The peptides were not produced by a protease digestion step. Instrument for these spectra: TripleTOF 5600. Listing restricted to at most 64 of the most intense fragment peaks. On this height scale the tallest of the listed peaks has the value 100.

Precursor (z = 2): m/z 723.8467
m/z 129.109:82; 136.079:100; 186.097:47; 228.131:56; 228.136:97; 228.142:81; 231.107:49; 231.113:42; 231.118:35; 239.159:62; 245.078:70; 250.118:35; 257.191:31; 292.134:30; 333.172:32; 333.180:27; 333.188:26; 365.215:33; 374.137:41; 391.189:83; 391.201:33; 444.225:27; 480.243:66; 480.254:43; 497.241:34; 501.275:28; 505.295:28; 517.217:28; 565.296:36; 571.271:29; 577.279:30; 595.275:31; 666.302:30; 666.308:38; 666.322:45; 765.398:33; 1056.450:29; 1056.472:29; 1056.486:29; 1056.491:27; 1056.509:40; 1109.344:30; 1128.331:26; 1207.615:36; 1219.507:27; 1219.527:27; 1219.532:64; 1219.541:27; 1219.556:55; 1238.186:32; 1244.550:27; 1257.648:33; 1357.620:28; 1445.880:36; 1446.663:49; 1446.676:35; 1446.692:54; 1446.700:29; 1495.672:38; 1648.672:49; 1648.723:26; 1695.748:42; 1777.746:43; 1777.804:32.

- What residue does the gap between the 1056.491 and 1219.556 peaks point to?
  The spacing comes out at 163.065. That corresponds to tyrosine (Y), residue mass 163.063.

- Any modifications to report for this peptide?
  No reportable modification.

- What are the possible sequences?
  INYYQVADFKDA (99%)

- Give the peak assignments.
  - 333.180: y3
- 480.243: y4
- 595.275: y5
- 666.308: y6
- 1056.491: y9
- 1219.556: y10
- 228.136: b2
- 391.201: b3
- 1357.620: b11
- 1446.692: prec